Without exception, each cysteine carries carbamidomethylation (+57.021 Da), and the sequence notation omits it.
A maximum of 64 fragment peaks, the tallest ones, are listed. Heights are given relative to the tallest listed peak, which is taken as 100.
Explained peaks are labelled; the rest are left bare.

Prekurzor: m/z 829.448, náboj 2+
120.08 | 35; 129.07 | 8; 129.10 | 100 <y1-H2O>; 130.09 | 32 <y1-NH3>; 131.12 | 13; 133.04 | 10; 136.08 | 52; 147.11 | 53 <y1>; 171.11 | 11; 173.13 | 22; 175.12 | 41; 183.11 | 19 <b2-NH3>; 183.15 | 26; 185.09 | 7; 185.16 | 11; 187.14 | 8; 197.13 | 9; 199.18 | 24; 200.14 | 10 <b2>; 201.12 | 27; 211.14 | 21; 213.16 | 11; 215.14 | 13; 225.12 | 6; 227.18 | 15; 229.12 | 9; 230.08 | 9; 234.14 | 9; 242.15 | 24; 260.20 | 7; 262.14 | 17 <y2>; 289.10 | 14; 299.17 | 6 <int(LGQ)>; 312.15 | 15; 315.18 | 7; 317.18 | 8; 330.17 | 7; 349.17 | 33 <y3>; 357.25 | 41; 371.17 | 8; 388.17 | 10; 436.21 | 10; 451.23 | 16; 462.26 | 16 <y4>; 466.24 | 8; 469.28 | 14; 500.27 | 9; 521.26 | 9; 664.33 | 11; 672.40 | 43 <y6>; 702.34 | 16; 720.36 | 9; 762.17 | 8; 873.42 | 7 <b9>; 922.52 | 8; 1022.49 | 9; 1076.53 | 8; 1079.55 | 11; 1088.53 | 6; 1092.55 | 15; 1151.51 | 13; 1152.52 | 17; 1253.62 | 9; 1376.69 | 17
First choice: KAGGLGQM[Oxidation]NIPLLSDK, good, 90%
Modified residues: oxidation on M8 | Molecular formula: C71H124N20O23S | Theoretical neutral mass: 1656.8869 Da | Bonds covered: 7 of 15

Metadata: Species of origin: Schistosoma mansoni. The sample: material: male posterior third (back end); time: adult, 45 days after mouse infection; sex: male. Digestion: trypsin.